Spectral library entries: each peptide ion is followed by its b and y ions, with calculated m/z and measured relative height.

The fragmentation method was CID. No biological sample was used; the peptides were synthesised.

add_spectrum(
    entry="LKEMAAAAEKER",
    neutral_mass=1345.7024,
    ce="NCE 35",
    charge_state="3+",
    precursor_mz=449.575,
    peak_mz=[175.119,242.186,304.162,316.672,352.190,371.229,387.709,423.227,432.257,488.748,553.269,561.299,573.307,586.803,617.316,632.336,644.344,703.373,715.381],
    intensity=[1,6,2,2,2,6,3,5,4,9,100,3,2,2,14,4,1,2,2],
    ion=["y1","b2","y2","y5++","y6++","b3","y7++","y8++","y3","y9++","y10++","y4","b5","b11++","y11++","y5","b6","y6","b7"]
)

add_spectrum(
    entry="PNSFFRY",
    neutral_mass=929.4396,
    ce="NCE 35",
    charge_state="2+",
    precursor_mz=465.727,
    peak_mz=[182.081,212.103,299.135,338.182,375.190,446.203,485.251,593.272,632.319,719.351,749.373,833.394],
    intensity=[7,47,15,13,32,4,50,7,33,100,4,36],
    ion=["y1","b2","b3","y2","b6++","b4","y3","b5","y4","y5","b6","y6"]
)

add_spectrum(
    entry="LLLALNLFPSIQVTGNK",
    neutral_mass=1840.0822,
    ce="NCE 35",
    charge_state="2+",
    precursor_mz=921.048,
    peak_mz=[318.177,340.259,411.297,419.225,518.293,524.381,638.424,646.352,751.508,759.436,807.964,846.468,898.576,943.521,1090.589,1195.745,1203.673,1317.716,1323.803,1422.872,1430.800,1501.837,1523.920],
    intensity=[1,1,4,5,3,4,8,9,16,2,4,4,25,100,59,3,10,16,2,4,5,1,1],
    ion=["y3","b3","b4","y4","y5","b5","b6","y6","b7","y7","y15++","y8","b8","y9","y10","b11","y11","y12","b12","b13","y13","y14","b14"]
)

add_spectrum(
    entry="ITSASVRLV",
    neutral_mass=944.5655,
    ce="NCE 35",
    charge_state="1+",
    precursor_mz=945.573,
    peak_mz=[387.271,460.240,486.340,559.309,573.372,644.409,715.410,731.441,828.494,832.489],
    intensity=[5,2,6,5,6,9,100,9,31,3],
    ion=["y3","b5","y4","b6","y5","y6","b7","y7","b8","y8"]
)